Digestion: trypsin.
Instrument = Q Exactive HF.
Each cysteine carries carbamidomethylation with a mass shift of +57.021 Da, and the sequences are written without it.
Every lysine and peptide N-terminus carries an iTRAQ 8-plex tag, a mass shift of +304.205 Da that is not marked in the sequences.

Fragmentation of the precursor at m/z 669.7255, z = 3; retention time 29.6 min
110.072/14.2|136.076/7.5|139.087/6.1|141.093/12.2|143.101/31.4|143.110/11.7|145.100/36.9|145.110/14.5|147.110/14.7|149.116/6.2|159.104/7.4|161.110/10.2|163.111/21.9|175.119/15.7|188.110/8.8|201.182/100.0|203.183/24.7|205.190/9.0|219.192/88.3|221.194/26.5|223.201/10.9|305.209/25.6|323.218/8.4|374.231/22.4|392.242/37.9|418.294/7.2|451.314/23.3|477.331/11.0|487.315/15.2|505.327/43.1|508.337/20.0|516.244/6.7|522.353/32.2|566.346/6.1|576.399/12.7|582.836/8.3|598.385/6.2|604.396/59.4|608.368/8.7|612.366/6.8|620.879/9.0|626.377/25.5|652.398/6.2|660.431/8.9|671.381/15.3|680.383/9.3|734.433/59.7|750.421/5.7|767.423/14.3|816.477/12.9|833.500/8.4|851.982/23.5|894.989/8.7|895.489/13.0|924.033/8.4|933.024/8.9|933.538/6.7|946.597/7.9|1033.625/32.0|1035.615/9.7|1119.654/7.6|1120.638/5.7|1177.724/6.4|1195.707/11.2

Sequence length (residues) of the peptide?
10 amino acid residues.

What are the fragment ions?
  451.31 y1+ +K
  508.34 y2+ +G
  680.38 y4+ +GD
  620.88 y6++ +QK
  392.24 b1+ +S
  505.33 b2+ +I
  652.40 b3+ +F
  767.42 b4+ +D
  895.49 b5+ +Q
  750.42 b8++ +KGD
  612.37 y6-NH3++
  487.32 b2-H2O+
  477.33 a2+
  305.21 cleaved tag

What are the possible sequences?
SIFDQKGDGK (0.99)